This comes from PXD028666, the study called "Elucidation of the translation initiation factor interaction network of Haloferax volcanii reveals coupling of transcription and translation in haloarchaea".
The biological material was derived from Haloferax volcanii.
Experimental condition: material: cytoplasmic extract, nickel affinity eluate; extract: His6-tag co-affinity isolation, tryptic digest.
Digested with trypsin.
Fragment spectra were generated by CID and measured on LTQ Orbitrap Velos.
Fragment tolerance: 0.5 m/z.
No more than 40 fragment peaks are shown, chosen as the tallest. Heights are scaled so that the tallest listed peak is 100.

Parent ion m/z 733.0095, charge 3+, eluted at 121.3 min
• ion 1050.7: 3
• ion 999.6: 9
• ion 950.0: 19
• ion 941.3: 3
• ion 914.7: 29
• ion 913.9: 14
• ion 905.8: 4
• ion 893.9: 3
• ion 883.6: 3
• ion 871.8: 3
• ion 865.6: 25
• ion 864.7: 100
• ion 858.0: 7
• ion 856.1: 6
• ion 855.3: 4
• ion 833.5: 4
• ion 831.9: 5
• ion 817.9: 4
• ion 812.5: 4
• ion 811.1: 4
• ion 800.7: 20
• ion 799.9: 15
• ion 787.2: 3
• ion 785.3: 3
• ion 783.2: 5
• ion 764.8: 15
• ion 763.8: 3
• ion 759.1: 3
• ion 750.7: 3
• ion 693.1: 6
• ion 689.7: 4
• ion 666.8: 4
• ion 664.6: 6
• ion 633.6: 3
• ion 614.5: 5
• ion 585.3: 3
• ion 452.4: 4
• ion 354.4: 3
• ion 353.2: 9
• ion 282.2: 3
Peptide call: EAVAVEAAETGAEYAFEHFR
How sure: 0.90
PTMs: none
Molecular formula: C98H141N25O33
Mass error: -2.6 ppm
Protein: fructose-bisphosphatase (JK351_18320, A0A8T5C6Z5)
Location: 7-26
Precursor neutral mass: 2196.007 Da
Residues the ladder does not order: E1-A4, A8-E9, T10-G11, A12-R20
Assignments: 585.3 -> y9^2+, 664.6 -> y11^2+, 764.8 -> y13^2+, 799.9 -> y14^2+, 864.7 -> y15^2+, 913.9 -> y16^2+, 282.2 -> b3-H2O, 353.2 -> b4-H2O, 354.4 -> b4-H2O isotope